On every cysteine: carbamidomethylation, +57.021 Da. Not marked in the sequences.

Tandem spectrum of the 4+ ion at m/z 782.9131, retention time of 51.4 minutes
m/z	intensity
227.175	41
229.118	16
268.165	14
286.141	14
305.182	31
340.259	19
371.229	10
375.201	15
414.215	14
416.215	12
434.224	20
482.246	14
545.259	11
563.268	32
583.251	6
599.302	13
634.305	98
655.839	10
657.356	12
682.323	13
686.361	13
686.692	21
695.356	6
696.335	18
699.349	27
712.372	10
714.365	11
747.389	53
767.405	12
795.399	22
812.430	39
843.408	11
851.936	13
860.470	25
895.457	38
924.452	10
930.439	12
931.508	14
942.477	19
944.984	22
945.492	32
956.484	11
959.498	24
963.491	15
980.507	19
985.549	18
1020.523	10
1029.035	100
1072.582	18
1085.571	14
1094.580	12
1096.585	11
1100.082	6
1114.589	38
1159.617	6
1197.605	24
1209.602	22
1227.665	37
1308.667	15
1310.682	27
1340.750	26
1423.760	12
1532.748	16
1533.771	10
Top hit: VEGLWNLFLPAVSGLSHVDYALIAEETGK, 0.99
Chemical formula: C145H222N34O43; Calculated mass: 3127.6230 Da; Backbone bonds with an ion: 21 of 28; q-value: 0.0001; From protein: Acyl-CoA dehydrogenase family member 11 (ACAD11, Q709F0); Precursor neutral mass: 3127.623 Da
Explained peaks: {"227.175": "internal-LI", "229.118": "b2", "268.165": "internal-PAV", "286.141": "b3", "305.182": "y3", "375.201": "internal-NLF", "414.215": "internal-LWN", "416.215": "y4-H2O", "434.224": "y4", "545.259": "y5-H2O", "563.268": "y5", "634.305": "y6", "682.323": "b6-NH3", "686.361": "y20+++", "686.692": "y20+++ isotope", "699.349": "b6", "714.365": "y13-H2O++", "747.389": "y7", "795.399": "b7-NH3", "812.430": "b7", "851.936": "y16++", "860.470": "y8", "895.457": "y17++", "931.508": "y9", "942.477": "b8-NH3", "944.984": "y18++", "945.492": "y18++ isotope", "959.498": "b8", "980.507": "y19++", "1020.523": "y20-NH3++", "1029.035": "y20++", "1072.582": "b9", "1085.571": "y21++", "1094.580": "y10", "1209.602": "y11", "1308.667": "y12", "1532.748": "y14"}

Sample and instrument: Species: Homo sapiens. HepG2 cells transfected with Flag/SBP-PHF2; anti-Flag or streptavidin affinity pull-down; SDS-PAGE, in-gel reduction, alkylation and trypsin digestion; nanoLC (Easy nLC-1000) Q Exactive, data-dependent top-20 MS/MS, 70 min gradient. Sample conditions: strain: HepG2; material: cells; genotype: overexpression of Flag/SBP-tagged PHF2; extract: streptavidin affinity pull-down; treatment: bait: Flag/SBP-PHF2. Enzyme used for proteolysis: trypsin. Instrument: Q Exactive, HCD.